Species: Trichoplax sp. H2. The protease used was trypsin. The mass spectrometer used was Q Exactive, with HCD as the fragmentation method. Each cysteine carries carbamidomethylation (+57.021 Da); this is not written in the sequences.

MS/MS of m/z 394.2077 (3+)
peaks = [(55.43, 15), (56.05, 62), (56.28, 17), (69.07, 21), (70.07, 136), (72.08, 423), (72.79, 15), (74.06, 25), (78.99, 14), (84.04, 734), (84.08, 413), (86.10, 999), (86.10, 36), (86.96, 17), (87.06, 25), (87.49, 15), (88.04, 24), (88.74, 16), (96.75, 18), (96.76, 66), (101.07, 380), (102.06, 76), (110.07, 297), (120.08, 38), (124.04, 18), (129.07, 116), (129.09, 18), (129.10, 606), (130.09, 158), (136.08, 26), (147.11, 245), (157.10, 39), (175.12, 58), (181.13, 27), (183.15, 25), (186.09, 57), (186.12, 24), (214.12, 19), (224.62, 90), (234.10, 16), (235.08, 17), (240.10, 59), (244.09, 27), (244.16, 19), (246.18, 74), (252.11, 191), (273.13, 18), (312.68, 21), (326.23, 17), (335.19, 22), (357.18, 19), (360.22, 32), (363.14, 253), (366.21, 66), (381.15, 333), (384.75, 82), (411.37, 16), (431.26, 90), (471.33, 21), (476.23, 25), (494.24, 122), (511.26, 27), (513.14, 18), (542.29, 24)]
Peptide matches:
- HNELQQANVK: confident, 99%
PTMs: none
Chemical formula: C49H81N17O17
Theoretical neutral mass: 1179.5996 Da
Observed mass: 1179.601 Da
Residues whose order the peaks leave open: H1-N2
Assignments: 72.08 = imm V, 74.06 = y_1++, 84.04 = imm E-H2O, 84.08 = imm K-NH3, 86.10 = imm L/I, 87.06 = imm N, 101.07 = imm Q, 102.06 = imm E, 110.07 = imm H, 129.10 = y_1-H2O+, 130.09 = y_1-NH3+, 147.11 = y_1+, 186.09 = internal-AN, 186.12 = internal-NV-CO, 214.12 = internal-NV, 234.10 = b_2-H2O+, 235.08 = b_2-NH3+, 244.09 = internal-NE, 246.18 = y_2+, 252.11 = b_2+, 357.18 = internal-NEL, 360.22 = y_3+, 363.14 = b_3-H2O+, 381.15 = b_3+, 431.26 = y_4+, 476.23 = b_4-H2O+, 494.24 = b_4+, 542.29 = y_5-NH3+